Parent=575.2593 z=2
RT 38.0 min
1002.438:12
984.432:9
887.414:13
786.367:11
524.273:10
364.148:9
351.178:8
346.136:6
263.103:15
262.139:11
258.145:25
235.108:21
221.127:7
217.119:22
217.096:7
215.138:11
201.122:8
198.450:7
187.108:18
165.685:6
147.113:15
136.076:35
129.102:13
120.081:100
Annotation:
imm F: 120.081
y1-H2O: 129.102
imm Y: 136.076
y1: 147.113
a2: 235.108
y2: 262.139
b2: 263.103
b3-H2O: 346.136
b3: 364.148
y4: 524.273
y6: 786.367
y7: 887.414
y8-H2O: 984.432
y8: 1002.438
Call: FDTFDYVDK (prob. 0.99)
Mods: none | Molecular formula: C54H72N10O18 | Precursor error: +1.3 ppm | Explained intensity: 70% | From protein: Aminopeptidase NAALADL1 (NAALADL1, Q9UQQ1) | Neutral mass: 1148.504 Da | Order not shown by the fragments: F4-D5, Y6-V7

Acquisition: Sample from Homo sapiens. Protease used: trypsin. MS instrument: Orbitrap Exploris 480 | fragmentation: HCD.